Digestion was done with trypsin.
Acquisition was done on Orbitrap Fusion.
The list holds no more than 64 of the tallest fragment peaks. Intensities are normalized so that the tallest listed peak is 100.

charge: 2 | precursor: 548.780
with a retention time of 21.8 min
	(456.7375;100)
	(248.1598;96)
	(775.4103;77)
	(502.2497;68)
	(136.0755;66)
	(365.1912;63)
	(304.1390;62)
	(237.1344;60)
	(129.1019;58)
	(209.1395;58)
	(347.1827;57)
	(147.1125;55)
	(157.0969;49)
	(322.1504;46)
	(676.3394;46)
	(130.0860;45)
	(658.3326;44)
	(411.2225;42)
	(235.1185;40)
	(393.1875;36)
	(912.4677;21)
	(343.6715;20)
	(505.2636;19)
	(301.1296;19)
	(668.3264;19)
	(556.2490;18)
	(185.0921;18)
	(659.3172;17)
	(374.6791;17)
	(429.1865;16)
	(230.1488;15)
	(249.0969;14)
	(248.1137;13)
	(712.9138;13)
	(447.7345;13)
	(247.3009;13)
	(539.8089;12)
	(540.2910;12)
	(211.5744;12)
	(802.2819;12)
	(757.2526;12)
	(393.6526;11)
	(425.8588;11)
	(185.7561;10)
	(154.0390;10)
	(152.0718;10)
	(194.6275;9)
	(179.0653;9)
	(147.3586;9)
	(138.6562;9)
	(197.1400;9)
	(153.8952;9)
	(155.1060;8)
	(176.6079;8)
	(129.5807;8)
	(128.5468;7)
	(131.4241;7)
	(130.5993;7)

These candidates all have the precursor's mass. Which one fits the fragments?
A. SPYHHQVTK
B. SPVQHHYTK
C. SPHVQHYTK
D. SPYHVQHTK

C, i.e. SPHVQHYTK.

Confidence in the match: 0.99
Interpreted peaks: 456.7375 (y7++); 248.1598 (y2); 775.4103 (y6); 502.2497 (int HVQH); 136.0755 (Y immonium); 365.1912 (int HVQ); 304.1390 (b3-H2O); 237.1344 (int HV); 129.1019 (y1-H2O); 209.1395 (int HV-CO); 147.1125 (y1); 157.0969 (a2); 322.1504 (b3); 676.3394 (y5); 130.0860 (y1-NH3); 658.3326 (y5-H2O); 411.2225 (y3); 235.1185 (int PH); 912.4677 (y7); 343.6715 (b6++); 505.2636 (y8++); 301.1296 (int HY); 668.3264 (b6-H2O); 185.0921 (b2); 659.3172 (y5-NH3); 429.1865 (int QHY); 230.1488 (y2-H2O); 447.7345 (y7-H2O++)